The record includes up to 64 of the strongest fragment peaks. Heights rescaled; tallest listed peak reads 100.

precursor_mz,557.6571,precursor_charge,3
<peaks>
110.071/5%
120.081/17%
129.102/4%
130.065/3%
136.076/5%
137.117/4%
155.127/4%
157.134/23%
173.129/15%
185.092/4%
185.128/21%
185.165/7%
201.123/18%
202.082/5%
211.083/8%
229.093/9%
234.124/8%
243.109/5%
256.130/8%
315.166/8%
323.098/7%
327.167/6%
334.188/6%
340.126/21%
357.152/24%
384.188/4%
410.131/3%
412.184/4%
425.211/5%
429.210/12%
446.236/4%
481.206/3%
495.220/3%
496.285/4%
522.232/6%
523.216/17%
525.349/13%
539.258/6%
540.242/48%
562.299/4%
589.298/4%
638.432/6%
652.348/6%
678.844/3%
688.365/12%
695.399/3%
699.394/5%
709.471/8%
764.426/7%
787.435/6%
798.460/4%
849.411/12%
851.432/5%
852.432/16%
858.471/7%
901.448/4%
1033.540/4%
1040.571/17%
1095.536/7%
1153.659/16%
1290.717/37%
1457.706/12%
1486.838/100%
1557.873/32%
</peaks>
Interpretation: IAPVHIDSEAISALVK[Label:13C(6)15N(2)]
Confidence: secure, 99%
PTMs: a heavy SILAC label on K16
Formula: C69[13C]6H127N17[15N]2O23
Mass error: +0.0 ppm
Share of listed intensity explained: 47%
Cleavages seen: 10 of 15
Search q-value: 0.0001
Source protein: Sister chromatid cohesion protein PDS5 homolog A (PDS5A, Q29RF7)
Taxon: Homo sapiens
Peaks accounted for: 1486.838 y14 | 1290.717 y12 | 1557.873 y15 | 157.134 a2 | 185.128 b2 | 201.123 internal IS | 1040.571 y10 | 1153.659 y11 | 173.129 internal IS-CO | 525.349 y5 | 709.471 y7 | 334.188 internal PVH | 638.432 y6 | 110.071 H immonium | 137.117 y1-H2O | 496.285 y14+++ | 155.127 y1 | 1033.540 b10 | 562.299 internal PVHID | 695.399 y13++

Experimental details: Source organism: Homo sapiens. Recorded for this sample: strain: Jurkat T cells with heavy-labelled Raji B cells; material: PD-1-OST affinity-purified complexes from cell lysate; extract: Strep-Tactin affinity purification. Enzymatic digestion was performed using trypsin. Source instrument: Orbitrap Fusion Lumos. Fragment m/z values are singly charged equivalents where a charge could be assigned, and as recorded otherwise.